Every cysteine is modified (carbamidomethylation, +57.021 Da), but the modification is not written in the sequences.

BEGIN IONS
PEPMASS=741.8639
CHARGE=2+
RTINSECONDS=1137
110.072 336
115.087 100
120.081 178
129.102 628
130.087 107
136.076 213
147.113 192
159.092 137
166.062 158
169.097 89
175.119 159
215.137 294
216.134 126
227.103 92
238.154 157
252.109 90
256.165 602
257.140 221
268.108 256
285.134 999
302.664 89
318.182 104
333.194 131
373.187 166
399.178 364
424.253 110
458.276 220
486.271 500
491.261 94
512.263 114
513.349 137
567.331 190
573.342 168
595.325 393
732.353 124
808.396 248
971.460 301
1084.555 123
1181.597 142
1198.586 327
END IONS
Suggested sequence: FHNIYGPYGTWK
Probability: 99%
Elemental formula: C73H95N17O17; Theoretical neutral mass: 1481.7092 Da; Backbone bonds with an ion: 8 of 11; Source protein: NAD-dependent epimerase/dehydratase domain-containing protein (LOC100824332, I1IKR6); Location: 195-206; Taxon: Brachypodium distachyon
Assignments: 285.13 [b2], 129.10 [y1-H2O], 399.18 [b3], 110.07 [H immonium], 1198.59 [y10], 971.46 [y8], 808.40 [y7], 257.14 [a2], 136.08 [Y immonium], 147.11 [y1], 120.08 [F immonium], 159.09 [W immonium], 333.19 [y2], 732.35 [b6], 1084.56 [y9], 512.26 [b4], 130.09 [y1-NH3], 491.26 [y4], 252.11 [int. HN]

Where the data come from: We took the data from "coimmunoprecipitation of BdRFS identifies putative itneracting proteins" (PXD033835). The biological source of the sample is Brachypodium distachyon. Proteolytic enzyme: trypsin. Spectra were acquired by HCD fragmentation; the instrument was Q Exactive HF.